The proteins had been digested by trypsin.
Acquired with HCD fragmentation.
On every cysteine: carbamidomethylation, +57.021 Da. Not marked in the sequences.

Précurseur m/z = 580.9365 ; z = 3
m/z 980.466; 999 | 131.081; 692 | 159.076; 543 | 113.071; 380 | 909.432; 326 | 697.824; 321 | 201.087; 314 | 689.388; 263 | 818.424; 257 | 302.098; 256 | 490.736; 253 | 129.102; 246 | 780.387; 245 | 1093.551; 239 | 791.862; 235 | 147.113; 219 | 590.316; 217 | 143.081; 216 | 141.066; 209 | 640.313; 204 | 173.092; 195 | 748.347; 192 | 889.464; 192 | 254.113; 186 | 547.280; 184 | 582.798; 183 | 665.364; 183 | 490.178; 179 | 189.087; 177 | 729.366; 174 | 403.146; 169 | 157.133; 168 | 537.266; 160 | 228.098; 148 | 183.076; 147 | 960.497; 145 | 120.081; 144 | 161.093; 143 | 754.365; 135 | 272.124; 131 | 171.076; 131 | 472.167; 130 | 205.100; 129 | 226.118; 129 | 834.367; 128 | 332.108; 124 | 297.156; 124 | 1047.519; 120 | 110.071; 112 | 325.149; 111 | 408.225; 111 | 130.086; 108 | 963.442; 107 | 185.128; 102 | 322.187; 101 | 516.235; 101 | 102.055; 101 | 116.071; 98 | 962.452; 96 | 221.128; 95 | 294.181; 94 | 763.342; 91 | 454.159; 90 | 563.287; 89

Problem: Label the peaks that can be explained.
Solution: 147.113 (y1); 294.181 (y2); 408.225 (y3); 537.266 (y4); 665.364 (y5); 780.387 (y6); 909.432 (y7); 980.466 (y8); 490.736 (y8++); 1093.551 (y9); 547.280 (y9++); 582.798 (y10++); 640.313 (y11++); 697.824 (y12++); 748.347 (y13++); 791.862 (y14++); 159.076 (b2); 129.102 (y1-H2O); 130.086 (y1-NH3); 962.452 (y8-H2O); 963.442 (y8-NH3); 141.066 (b2-H2O); 228.098 (b3-H2O); 131.081 (a2); 157.133 (internal-AI-CO); 161.093 (internal-TS-CO); 171.076 (internal-TS-H2O); 185.128 (internal-AI); 189.087 (internal-TS); 302.098 (internal-DDA); 332.108 (internal-TDD); 403.146 (internal-TDDA); 102.055 (immonium E); 120.081 (immonium F)

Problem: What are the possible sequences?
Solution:
  GTSTDDAIAEDKENFK	0.99
Probable co-eluting peptide: EAAAEVTNLDK, charge 2, m/z 580.79; its peaks: 201.087 (b2); 272.124 (b3); 590.316 (y5); 818.424 (y7); 889.464 (y8); 960.497 (y9)